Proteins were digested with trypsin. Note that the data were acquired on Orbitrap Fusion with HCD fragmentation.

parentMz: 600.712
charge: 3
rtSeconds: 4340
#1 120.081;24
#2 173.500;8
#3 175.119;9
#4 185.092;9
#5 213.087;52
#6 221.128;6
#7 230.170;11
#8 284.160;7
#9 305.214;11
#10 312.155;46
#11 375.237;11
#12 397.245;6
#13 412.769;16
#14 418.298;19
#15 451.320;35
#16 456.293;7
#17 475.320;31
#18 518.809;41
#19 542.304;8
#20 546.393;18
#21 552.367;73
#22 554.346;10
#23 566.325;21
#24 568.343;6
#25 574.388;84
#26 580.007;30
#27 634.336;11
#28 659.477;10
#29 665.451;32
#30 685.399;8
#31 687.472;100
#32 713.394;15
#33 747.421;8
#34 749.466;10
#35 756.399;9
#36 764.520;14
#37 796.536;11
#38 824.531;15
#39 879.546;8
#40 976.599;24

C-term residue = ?
K (lysine).

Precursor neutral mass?
Neutral mass: 1799.114 Da; formula: (m/z − 1.00728) × 3.

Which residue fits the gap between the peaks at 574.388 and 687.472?
The interval measures 113.084 and matches leucine or isoleucine (L/I), residue mass 113.084.

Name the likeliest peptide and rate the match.
#1 [+304.2071]-LGVLHPDVITK[+304.2071]	99%

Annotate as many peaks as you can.
- int. PD-CO, 185.09
- int. PD, 213.09
- tag ion, 305.21
- int. PDV, 312.16
- b(5)²⁺, 412.77
- b(1), 418.30
- y(1), 451.32
- b(2), 475.32
- b(7)²⁺, 518.81
- a(3), 546.39
- y(2), 552.37
- b(8)²⁺, 568.34
- b(3), 574.39
- a(4), 659.48
- y(3), 665.45
- b(4), 687.47
- y(4), 764.52
- a(5), 796.54
- b(5), 824.53
- y(5), 879.55
- y(6), 976.60